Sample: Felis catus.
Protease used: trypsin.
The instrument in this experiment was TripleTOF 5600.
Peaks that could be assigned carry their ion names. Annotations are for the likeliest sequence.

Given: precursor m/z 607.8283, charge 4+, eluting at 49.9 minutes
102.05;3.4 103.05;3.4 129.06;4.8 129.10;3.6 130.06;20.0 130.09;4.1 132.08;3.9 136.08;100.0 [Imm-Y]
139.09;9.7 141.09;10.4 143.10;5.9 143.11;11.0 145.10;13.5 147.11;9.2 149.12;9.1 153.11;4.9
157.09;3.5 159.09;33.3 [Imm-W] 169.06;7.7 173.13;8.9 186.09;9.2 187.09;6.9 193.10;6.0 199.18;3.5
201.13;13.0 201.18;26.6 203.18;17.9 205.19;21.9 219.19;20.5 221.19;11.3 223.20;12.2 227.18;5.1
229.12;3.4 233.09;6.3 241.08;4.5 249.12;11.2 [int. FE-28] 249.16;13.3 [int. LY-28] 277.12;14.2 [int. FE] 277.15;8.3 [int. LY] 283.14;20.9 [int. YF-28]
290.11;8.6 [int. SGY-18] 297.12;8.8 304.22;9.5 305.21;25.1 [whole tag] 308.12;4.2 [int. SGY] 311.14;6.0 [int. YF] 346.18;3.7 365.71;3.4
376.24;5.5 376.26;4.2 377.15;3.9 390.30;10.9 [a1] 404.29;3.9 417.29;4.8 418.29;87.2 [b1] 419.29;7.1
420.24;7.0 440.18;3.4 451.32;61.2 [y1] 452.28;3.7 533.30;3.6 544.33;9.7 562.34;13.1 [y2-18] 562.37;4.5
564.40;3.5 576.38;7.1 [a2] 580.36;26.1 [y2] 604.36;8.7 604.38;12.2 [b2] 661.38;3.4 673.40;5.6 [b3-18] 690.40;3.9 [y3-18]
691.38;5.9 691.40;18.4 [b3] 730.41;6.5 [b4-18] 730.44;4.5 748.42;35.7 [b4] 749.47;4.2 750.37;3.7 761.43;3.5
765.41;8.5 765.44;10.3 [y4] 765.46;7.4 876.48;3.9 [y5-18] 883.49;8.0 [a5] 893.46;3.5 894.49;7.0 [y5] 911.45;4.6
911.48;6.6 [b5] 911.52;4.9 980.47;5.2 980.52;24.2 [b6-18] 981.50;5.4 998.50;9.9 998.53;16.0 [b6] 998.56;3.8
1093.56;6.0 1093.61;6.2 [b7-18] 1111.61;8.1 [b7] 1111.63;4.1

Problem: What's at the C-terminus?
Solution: Lysine (K)

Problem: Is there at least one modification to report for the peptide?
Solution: Yes, an iTRAQ 8-plex tag on the N-terminus and an iTRAQ 8-plex tag on K15.

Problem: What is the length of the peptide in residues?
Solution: A total of 15 residues.

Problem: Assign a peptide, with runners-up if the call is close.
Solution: (+304.21)-LWSGYSLLYFEGQEK(+304.21)
Confidence: high, 99%